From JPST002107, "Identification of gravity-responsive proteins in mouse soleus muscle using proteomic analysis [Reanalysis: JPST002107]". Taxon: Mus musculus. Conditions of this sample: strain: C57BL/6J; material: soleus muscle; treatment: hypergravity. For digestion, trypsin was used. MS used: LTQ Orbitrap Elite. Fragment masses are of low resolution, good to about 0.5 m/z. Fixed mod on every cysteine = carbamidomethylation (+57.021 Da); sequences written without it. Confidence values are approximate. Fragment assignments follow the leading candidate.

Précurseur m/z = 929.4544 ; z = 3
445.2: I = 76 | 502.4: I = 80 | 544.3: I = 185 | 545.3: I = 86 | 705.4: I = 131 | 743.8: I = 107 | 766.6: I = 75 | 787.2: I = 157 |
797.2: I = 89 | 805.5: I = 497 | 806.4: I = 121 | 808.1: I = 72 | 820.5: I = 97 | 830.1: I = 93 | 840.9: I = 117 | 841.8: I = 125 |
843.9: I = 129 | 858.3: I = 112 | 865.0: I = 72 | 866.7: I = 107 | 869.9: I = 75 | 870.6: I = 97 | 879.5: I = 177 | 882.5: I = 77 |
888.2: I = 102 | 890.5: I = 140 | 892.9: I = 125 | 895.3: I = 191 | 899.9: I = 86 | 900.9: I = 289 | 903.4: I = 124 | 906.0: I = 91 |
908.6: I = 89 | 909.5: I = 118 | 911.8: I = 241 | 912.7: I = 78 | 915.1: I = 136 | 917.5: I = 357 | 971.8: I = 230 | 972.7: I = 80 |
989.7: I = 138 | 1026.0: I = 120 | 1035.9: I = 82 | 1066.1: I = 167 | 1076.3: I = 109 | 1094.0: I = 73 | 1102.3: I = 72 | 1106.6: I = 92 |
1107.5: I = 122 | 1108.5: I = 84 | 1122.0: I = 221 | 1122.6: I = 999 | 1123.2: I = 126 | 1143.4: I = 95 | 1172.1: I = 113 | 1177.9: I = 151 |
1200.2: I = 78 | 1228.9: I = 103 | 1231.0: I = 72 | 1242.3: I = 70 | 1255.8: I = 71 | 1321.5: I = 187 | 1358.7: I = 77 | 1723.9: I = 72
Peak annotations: y14^2 805.5; y18^2 971.8; y21^2 1122.0; b5 544.3; y15^2 840.9; y23^2 1228.9; b22^2 1143.4; b11 1106.6; b5 iso1 545.3; y19^2 1035.9; y4 502.4; b4 445.2; y20^2 1094.0; b16^2 808.1
Candidate: [Carbamyl]-DATNVGDEGGFAPNILENNEALELLK [0.35]; else something else [0.65]
Precursor neutral mass: 2785.341 Da